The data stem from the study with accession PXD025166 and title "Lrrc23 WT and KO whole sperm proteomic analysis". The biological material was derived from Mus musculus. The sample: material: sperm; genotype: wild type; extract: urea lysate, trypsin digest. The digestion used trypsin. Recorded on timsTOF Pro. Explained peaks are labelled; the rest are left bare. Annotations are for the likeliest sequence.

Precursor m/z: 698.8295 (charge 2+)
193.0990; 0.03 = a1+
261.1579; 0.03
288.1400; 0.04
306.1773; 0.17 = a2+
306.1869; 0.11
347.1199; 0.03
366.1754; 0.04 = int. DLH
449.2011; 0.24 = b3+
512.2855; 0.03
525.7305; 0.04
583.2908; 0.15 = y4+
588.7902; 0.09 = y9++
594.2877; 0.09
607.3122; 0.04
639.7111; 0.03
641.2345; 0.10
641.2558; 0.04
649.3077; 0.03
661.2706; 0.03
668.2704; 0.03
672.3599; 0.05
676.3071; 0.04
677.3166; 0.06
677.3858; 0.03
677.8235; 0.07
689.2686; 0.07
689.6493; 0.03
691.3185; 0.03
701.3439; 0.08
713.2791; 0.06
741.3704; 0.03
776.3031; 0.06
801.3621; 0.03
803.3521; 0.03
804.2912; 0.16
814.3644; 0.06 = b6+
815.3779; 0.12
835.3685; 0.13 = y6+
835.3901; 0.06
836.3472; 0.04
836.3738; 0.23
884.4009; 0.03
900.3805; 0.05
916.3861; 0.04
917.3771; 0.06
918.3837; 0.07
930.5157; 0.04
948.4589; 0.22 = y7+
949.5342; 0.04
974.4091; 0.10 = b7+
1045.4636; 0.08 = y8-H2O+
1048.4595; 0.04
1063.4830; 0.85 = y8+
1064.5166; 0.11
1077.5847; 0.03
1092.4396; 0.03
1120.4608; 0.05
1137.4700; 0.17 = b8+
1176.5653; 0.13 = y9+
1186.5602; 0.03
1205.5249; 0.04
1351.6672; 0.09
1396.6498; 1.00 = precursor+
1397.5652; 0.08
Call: (+57.02)-YLDLHDC(+57.02)YLK
Assignment confidence: 0.85
Mods: carbamidomethylation on the N-terminus and carbamidomethylation on C7
Formula: C63H93N15O19S
Error: -3.5 ppm
Share of listed intensity explained: 55%
Bond coverage: 7 of 9
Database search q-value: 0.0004
Protein: Splicing factor 3A subunit 3 (Sf3a3, Q9D554)
Location: 139-148
Taxon: Mus musculus
Order taken from the database: H5-D6, L9-K10